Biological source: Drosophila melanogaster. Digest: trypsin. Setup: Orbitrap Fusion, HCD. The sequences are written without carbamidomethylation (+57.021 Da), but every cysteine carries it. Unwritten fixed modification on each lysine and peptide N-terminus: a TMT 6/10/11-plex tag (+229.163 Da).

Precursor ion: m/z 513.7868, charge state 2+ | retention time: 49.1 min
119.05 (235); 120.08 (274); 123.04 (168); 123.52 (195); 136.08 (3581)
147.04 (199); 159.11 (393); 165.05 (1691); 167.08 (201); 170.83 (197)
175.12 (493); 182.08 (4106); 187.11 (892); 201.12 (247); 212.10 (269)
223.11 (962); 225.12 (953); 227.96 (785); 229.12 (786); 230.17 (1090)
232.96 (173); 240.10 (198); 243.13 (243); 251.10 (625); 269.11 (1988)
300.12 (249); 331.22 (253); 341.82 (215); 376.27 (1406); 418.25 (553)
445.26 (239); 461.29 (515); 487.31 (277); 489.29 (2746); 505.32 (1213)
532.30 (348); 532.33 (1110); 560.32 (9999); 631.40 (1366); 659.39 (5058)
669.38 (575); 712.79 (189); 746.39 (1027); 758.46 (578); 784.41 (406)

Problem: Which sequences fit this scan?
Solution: TSAAVVSY (99%)

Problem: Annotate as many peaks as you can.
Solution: 136.08 Y immonium, 159.11 int(VS-28), 182.08 y1, 187.11 int(VS), 230.17 cleaved tag, 251.10 y2-18, 269.11 y2, 331.22 b1, 418.25 b2, 461.29 a3, 489.29 b3, 532.33 a4, 560.32 b4, 631.40 a5, 659.39 b5, 758.46 b6

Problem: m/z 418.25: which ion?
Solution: The ion b2 gives the peak at m/z 418.25; it corresponds to the first 2 residues (TS), charge 1+.

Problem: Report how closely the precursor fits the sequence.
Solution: Theoretical m/z = 513.7871, thus error = -0.6 ppm.

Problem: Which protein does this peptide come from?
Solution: Hypoxia up-regulated protein 1 (Grp170, O46067), residues 225 to 232.